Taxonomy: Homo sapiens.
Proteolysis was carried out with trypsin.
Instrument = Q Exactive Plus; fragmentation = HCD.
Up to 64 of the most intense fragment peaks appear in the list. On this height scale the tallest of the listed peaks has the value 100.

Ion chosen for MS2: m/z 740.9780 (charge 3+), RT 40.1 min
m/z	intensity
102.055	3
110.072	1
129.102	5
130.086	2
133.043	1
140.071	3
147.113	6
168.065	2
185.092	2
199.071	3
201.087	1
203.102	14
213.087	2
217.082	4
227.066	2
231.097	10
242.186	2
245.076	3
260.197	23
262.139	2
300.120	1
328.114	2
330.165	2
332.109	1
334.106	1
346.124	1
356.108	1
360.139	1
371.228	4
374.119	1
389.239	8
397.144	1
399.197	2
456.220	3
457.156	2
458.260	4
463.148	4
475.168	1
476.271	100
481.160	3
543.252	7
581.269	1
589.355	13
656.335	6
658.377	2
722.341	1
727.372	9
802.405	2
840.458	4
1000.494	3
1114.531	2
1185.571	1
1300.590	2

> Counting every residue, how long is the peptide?
Residues: 20.

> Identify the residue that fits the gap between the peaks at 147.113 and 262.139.
A residue mass of 115.027, that of aspartate (D), matches the observed gap of 115.026.

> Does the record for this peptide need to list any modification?
Yes, it has carbamidomethylation on C12.

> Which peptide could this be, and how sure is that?
TEEDETSEDANC[Carbamidomethyl]LALSGHDK
Chance of being right: 99%

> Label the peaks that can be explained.
102.055	immonium E
110.072	immonium H
129.102	y1-H2O
130.086	y1-NH3
133.043	immonium C(cam)
147.113	y1
203.102	a2
213.087	b2-H2O
231.097	b2
262.139	y2
328.114	int DET-H2O
332.109	int SED
346.124	int DET
356.108	int EED-H2O
360.139	b3
374.119	int EED
397.144	int SGHD
399.197	y3
456.220	y4
457.156	b4-H2O
475.168	b4
543.252	y5
656.335	y6
727.372	y7
840.458	y8
1000.494	y9
1114.531	y10
1185.571	y11
1300.590	y12

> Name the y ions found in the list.
y1, y2, y3, y4, y5, y6, y7, y8, y9, y10, y11 and y12.